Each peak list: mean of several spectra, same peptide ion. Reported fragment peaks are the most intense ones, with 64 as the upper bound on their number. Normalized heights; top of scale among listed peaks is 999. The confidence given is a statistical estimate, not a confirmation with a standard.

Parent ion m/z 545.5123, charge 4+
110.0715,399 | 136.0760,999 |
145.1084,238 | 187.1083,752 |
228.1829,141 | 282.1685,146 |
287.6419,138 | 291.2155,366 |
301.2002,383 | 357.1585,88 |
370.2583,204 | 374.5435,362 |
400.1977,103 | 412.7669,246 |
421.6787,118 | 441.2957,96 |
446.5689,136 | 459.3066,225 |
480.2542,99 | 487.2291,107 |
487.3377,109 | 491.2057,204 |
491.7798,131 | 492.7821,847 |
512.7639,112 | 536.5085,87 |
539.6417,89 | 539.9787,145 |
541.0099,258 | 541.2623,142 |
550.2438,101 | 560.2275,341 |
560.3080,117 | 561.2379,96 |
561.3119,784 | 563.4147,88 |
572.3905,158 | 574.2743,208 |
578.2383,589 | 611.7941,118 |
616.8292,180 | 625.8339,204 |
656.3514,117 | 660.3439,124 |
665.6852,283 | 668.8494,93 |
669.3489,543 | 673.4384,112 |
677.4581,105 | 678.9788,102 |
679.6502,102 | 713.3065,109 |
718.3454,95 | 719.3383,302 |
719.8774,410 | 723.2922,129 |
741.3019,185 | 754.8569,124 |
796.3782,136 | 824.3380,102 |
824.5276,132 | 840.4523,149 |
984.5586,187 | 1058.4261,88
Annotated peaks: 291.22 (y1 +K(itraq4)), 563.41 (y2 +K(itraq4)), 677.46 (y3 +N), 824.53 (y4 +F), 412.77 (y4 2+), 984.56 (y5 +C(cam)), 492.78 (y5 2+), 561.31 (y6 2+ +H), 374.54 (y6 3+), 625.83 (y7 2+ +E), 669.35 (y8 2+ +S), 446.57 (y8 3+), 719.88 (y9 2+ +T), 480.25 (y9 3+), 491.21 (b3 +(itraq4)-EGC(cam)), 578.24 (b4 +S), 741.30 (b5 +Y), 1058.43 (b8 +TSE), 616.83 (y7-H2O 2+), 660.34 (y8-H2O 2+), 560.23 (b4-H2O), 723.29 (b5-H2O), 824.34 (b6-H2O), 550.24 (a4), 713.31 (a5), 541.01 (prec-H2O 4+), 541.26 (prec-NH3 4+), 110.07 (imm(H)), 136.08 (imm(Y)), 145.11 (cleaved tag), 561.24 (b4-H2O M+1)
Peptide matches: {"(itraq4)-EGC(cam)SYTSEHC(cam)FNK(itraq4)K(itraq4)": 0.99}
Formula: C84[13C]9H143N24[15N]3O29S2; Monoisotopic mass: 2178.0199 Da; Matched intensity: 62%; Cleavages seen: 11 of 13; Residues whose order the peaks leave open: E1-C3

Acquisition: This sample is of Plasmodium falciparum origin. The data were collected using HCD fragmentation.